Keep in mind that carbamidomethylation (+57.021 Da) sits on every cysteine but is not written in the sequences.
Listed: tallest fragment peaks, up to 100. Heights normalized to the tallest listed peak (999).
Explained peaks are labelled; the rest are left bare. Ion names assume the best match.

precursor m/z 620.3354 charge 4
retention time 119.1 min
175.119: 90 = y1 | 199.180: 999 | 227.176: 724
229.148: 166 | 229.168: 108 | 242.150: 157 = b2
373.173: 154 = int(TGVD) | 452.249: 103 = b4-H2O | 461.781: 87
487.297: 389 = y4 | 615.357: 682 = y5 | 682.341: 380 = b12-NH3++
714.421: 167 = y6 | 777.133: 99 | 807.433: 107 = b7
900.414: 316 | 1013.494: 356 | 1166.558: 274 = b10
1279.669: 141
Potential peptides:
1. LQVEHTVTEEITGVDLVQAQIR	high
Mods: none
Formula: C107H180N30O37
Monoisotopic mass: 2477.3126 Da
Precursor error: -0.0 ppm
Intensity explained: 46%

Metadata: The material is from Caenorhabditis elegans. The study asks how C. elegans encodes a learned salt concentration, and seeks neuronal targets of the kinase PKC-1. Neuron-specific proteins were biotinylated by pan-neuronal TurboID and enriched with streptavidin. Total and phosphopeptide profiles were then compared between pkc-1 loss-of-function mutants and worms expressing gain-of-function pkc-1 pan-neuronally, in triplicate. Recorded for this sample: material: whole animals, neuronal proteins labelled by TurboID; genotype: pkc-1(nj3) loss of function; pan-neuronal TurboID; time: young adult; extract: streptavidin-enriched proteins, total peptides. The peptides result from digestion with trypsin. The instrument in this experiment was Q Exactive HF; ions were fragmented by HCD.